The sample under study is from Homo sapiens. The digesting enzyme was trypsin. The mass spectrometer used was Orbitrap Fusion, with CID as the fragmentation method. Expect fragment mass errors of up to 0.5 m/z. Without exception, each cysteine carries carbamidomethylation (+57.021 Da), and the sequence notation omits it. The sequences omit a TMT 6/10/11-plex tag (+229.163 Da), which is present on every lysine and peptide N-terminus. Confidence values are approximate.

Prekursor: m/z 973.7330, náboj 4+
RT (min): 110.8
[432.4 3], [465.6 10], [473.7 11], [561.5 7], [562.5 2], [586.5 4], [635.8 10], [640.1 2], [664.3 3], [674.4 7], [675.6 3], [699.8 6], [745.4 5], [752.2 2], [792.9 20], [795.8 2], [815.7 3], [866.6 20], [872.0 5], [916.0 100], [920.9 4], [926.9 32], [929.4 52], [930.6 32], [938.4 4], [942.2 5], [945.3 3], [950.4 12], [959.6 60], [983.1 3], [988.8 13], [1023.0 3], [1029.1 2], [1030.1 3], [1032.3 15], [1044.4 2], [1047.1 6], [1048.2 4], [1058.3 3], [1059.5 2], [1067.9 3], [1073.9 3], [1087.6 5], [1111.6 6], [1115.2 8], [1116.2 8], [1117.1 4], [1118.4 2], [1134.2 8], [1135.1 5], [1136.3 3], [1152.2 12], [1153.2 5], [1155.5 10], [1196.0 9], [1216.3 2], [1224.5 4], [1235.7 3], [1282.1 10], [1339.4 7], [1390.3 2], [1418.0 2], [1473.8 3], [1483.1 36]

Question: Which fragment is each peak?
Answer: 432.4: y3, 465.6: y8++, 473.7: b5++, 635.8: b9++, 674.4: y5, 745.4: y6, 792.9: b13++, 916.0: b15++, 929.4: y8, 988.8: y18++, 1032.3: y19++, 1087.6: b18++, 1152.2: b19++, 1196.0: b20++, 1282.1: b22++

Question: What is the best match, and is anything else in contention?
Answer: SATVKPGAVGAGEFVSPCESGDNTGEPSALEEQR [99%]

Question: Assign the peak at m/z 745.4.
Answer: The ion y6 accounts for m/z 745.4: the last 6 residues (ALEEQR), charge 1+.

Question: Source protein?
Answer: TP53-binding protein 1 (TP53BP1, Q12888), residues 1686 to 1719.

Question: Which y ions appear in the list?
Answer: y3, y5, y6, y8, y18 and y19.

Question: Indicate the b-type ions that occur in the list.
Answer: b5, b9, b13, b15, b18, b19, b20 and b22.